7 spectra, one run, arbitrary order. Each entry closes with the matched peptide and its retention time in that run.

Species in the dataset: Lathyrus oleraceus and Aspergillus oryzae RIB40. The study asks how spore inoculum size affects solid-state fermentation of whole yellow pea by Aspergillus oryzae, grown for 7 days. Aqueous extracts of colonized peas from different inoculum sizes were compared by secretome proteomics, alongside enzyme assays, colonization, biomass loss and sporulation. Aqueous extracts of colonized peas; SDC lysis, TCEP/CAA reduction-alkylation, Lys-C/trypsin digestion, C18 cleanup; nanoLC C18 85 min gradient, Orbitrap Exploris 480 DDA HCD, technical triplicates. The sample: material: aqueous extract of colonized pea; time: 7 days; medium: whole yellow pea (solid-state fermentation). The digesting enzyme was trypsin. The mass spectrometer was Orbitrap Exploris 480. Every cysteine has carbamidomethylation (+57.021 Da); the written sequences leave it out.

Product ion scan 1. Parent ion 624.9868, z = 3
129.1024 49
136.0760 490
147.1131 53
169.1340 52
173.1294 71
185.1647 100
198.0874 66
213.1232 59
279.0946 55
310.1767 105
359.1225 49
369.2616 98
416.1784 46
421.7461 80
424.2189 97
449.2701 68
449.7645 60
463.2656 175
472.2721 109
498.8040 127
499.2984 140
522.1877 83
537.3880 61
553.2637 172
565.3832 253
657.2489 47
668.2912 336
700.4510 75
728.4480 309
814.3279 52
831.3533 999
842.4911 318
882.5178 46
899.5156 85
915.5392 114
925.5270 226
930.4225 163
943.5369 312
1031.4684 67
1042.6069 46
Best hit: VLRPVYNTVYDENYK (confidence 99%)
Assignments: y1-H2O 129.1024; imm(Y) 136.0760; y1 147.1131; a2 185.1647; y2 310.1767; internal DEN 359.1225; b3 369.2616; y6^2 416.1784; b7^2 421.7461; y3 424.2189; b8-H2O^2 463.2656; b8^2 472.2721; internal YDEN 522.1877; a5 537.3880; y4 553.2637; b5 565.3832; y5 668.2912; a6 700.4510; b6 728.4480; y6-NH3 814.3279; y6 831.3533; b7 842.4911; a8 915.5392; b8-H2O 925.5270; y7 930.4225; b8 943.5369; y8 1031.4684; b9 1042.6069
RT (min): 43.8

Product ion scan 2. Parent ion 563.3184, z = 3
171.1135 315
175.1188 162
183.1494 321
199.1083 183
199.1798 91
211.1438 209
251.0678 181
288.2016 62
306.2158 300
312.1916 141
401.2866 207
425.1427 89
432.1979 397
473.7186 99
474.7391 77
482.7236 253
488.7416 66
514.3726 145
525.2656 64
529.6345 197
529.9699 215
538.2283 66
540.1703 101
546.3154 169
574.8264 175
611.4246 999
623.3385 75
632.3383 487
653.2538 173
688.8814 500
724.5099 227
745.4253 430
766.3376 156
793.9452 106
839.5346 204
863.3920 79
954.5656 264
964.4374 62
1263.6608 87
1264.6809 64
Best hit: TPLIDGHDDLPILIR (confidence 99%)
Assignments: a2 171.1135; y1 175.1188; internal PL-CO 183.1494; b2 199.1083; internal PL 211.1438; y2 288.2016; y5^2 306.2158; b3 312.1916; y3 401.2866; internal DGHD 425.1427; b9-H2O^2 473.7186; b9^2 482.7236; y4 514.3726; y14^3 529.6345; y14^3 iso1 529.9699; y9^2 546.3154; y10^2 574.8264; y5 611.4246; y11-H2O^2 623.3385; y11^2 632.3383; y12^2 688.8814; y6 724.5099; y13^2 745.4253; y14^2 793.9452; y7 839.5346; y8 954.5656; b9 964.4374; y11 1263.6608
RT (min): 70.4

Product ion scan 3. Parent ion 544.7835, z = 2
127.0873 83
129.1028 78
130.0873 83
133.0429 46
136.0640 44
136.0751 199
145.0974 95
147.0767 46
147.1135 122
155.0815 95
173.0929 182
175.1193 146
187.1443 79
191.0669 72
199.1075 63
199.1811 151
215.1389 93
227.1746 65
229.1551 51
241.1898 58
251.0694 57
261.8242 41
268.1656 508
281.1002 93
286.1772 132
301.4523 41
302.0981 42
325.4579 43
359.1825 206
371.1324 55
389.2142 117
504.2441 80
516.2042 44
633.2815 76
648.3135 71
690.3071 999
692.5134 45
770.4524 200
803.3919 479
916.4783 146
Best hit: ATLLGEDGNAK (confidence 99%)
Assignments: y1-H2O 129.1028; y1-NH3 130.0873; a2 145.0974; y1 147.1135; b2-H2O 155.0815; b2 173.0929; internal TL-CO 187.1443; internal LL-CO 199.1811; internal TL 215.1389; internal LL 227.1746; b3-H2O 268.1656; b3 286.1772; internal GED 302.0981; y4 389.2142; y5 504.2441; y6 633.2815; y7 690.3071; y8 803.3919; y9 916.4783
RT (min): 30.3

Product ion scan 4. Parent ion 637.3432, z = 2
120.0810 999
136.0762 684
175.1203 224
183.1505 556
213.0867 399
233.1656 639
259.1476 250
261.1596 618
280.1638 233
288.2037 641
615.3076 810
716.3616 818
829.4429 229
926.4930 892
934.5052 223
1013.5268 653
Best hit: FLSPITPDDLR (confidence 99%)
Assignments: imm(F) 120.0810; y1 175.1203; internal PD 213.0867; a2 233.1656; b2 261.1596; y2 288.2037; y5 615.3076; y6 716.3616; y7 829.4429; y8 926.4930; y9 1013.5268
RT (min): 63.5

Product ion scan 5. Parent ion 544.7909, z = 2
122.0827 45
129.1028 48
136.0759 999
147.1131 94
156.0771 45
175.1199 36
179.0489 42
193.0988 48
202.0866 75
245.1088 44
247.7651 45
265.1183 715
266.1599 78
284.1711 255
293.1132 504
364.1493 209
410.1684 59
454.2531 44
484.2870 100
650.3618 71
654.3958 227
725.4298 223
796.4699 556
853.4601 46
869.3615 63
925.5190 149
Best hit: YEAAGITVHK (confidence 99%)
Assignments: y1-H2O 129.1028; imm(Y) 136.0759; y1 147.1131; a2 265.1183; y2-H2O 266.1599; y2 284.1711; b2 293.1132; b3 364.1493; y9-H2O^2 454.2531; y4 484.2870; y6 654.3958; y7 725.4298; y8 796.4699; y9 925.5190
RT (min): 26.2

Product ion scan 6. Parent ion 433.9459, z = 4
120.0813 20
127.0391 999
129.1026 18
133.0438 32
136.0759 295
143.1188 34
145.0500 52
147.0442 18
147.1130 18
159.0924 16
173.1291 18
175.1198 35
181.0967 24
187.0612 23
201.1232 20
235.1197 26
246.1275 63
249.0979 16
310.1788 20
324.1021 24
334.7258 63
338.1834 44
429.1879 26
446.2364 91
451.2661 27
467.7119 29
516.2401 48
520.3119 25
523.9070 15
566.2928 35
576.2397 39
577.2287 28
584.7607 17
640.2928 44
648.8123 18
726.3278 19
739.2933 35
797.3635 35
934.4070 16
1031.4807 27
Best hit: YCLQHPHACDLYR (confidence 99%)
Assignments: imm(C(cam)) 133.0438; imm(Y) 136.0759; y1 175.1198; b2 324.1021; y2 338.1834; y3 451.2661; y7^2 467.7119; y8^2 516.2401; y12^3 523.9070; y4 566.2928; y9^2 584.7607; y10-NH3^2 640.2928; y5 726.3278; y6 797.3635; y7 934.4070; y8 1031.4807
RT (min): 33.1

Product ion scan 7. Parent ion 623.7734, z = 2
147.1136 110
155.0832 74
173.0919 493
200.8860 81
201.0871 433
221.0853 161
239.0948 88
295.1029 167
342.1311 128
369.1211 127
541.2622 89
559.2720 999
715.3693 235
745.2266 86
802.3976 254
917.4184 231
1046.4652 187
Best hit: AEEDSGVPEDAK (confidence 99%)
Assignments: y1 147.1136; a2 173.0919; b2 201.0871; internal PED 342.1311; y5-H2O 541.2622; y5 559.2720; y7 715.3693; y8 802.3976; y9 917.4184; y10 1046.4652
RT (min): 18.4